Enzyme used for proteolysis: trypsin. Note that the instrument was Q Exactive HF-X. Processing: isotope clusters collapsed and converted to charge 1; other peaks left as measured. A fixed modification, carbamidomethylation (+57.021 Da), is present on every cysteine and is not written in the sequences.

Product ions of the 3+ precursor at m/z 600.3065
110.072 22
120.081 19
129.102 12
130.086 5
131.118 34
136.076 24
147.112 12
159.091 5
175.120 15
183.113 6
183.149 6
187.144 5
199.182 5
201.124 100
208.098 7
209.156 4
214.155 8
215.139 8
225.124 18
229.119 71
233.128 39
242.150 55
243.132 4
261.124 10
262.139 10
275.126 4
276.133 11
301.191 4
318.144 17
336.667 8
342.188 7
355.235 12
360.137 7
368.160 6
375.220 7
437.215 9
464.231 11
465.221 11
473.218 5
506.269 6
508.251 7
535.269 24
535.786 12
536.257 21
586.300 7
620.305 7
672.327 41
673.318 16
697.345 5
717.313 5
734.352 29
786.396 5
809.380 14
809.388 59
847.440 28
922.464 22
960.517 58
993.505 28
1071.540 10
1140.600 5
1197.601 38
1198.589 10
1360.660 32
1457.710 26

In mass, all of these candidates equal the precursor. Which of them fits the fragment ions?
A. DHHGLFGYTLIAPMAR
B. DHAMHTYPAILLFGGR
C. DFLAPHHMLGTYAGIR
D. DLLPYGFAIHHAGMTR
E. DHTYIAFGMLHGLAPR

Candidate D, DLLPYGFAIHHAGMTR.

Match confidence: confident
Peak identities: [(110.072, "imm. H"), (120.081, "imm. F"), (136.076, "imm. Y"), (175.120, "y(1)"), (201.124, "a(2)"), (229.119, "b(2)"), (233.128, "PY-CO internal"), (261.124, "PY internal"), (275.126, "HH internal"), (276.133, "GFA internal"), (318.144, "PYG internal"), (336.667, "y(6)++"), (368.160, "YGF internal"), (464.231, "y(4)"), (535.269, "y(5)"), (672.327, "y(6)"), (809.380, "y(7)"), (922.464, "y(8)"), (993.505, "y(9)"), (1197.601, "y(11)"), (1360.660, "y(12)"), (1457.710, "y(13)")]